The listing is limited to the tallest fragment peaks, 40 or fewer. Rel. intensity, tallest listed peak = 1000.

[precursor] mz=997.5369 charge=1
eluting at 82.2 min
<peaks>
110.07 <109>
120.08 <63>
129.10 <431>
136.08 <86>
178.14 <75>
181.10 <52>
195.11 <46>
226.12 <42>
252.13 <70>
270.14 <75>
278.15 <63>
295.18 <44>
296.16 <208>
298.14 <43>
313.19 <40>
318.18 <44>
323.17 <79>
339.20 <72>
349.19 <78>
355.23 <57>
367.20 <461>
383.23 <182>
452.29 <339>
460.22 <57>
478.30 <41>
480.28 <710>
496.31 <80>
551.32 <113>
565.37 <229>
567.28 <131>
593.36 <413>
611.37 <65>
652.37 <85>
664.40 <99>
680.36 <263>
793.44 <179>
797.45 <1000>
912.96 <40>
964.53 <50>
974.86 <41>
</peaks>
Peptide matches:
1) AEPPTALLW 0.99
Modifications: none
Error: +1.6 ppm
Cleavages seen: 5 of 8
Precursor neutral mass: 996.530 Da
Fragment annotation: 270.14 a3; 278.15 internal PPT-H2O; 296.16 internal PPT; 298.14 b3; 318.18 y2; 367.20 internal PPTA; 383.23 internal PTAL; 480.28 internal PPTAL; 496.31 internal PTALL; 567.28 b6; 593.36 internal PPTALL; 652.37 a7; 680.36 b7; 793.44 b8; 797.45 y7

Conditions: The sample under study is from Homo sapiens. Conditions of this sample: strain: C8166; material: T cell line cells; treatment: uninfected; extract: HLA class I-bound peptides (W6/32 immunoprecipitation). No protease digestion was performed before the peptides were measured. Acquired on Orbitrap Fusion Lumos.